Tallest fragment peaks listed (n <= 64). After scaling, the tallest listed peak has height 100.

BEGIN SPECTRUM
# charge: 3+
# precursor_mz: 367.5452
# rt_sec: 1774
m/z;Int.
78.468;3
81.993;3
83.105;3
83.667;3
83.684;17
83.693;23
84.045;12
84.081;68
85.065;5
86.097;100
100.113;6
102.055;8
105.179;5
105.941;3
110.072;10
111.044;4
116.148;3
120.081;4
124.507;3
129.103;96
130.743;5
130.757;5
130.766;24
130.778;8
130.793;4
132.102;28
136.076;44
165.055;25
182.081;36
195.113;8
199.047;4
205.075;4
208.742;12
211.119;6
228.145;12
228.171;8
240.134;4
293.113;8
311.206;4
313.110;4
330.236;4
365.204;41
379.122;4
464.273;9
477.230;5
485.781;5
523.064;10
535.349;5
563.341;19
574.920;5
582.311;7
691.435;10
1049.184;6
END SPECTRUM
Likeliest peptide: ARHVVKVEY
Confidence in the match: confident
Formula: C50H81N15O13
Monoisotopic mass: 1099.6138 Da
Precursor error: -0.1 ppm
Intensity explained: 38%
Cleavages seen: 6 of 8
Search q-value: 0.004
Protein match: Serine/threonine-protein kinase VRK2 (VRK2, Q86Y07)
Protein positions: 56-64
Measured neutral mass: 1099.614 Da
Order not shown by the fragments: A1-R2, V7-E8
Explained peaks: y1 = 182.081, b2 = 228.145, b3 = 365.204, b4 = 464.273, b5 = 563.341, b6 = 691.435, y2-H2O = 293.113, b2-NH3 = 211.119, a5 = 535.349, E-H2O immonium = 84.045, K-NH3 immonium = 84.081, E immonium = 102.055, H immonium = 110.072, Y immonium = 136.076

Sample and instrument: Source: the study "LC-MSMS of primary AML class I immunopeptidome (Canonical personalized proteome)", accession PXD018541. This one is from Homo sapiens. The study sought tumor-specific antigens for an anti-leukemia vaccine by deep profiling of MHC class I-presented peptides from primary acute myeloid leukemia samples of 19 patients. Immunopeptidomes were searched against personalized canonical proteomes derived from each patient's RNA sequencing. One patient sample was expanded as a xenograft tumor in immunodeficient mice. Conditions of this sample: material: leukemic blasts; clinical group: acute myeloid leukemia; extract: MHC class I peptides. Undigested sample; no protease applied. The mass spectrometer was Q Exactive HF.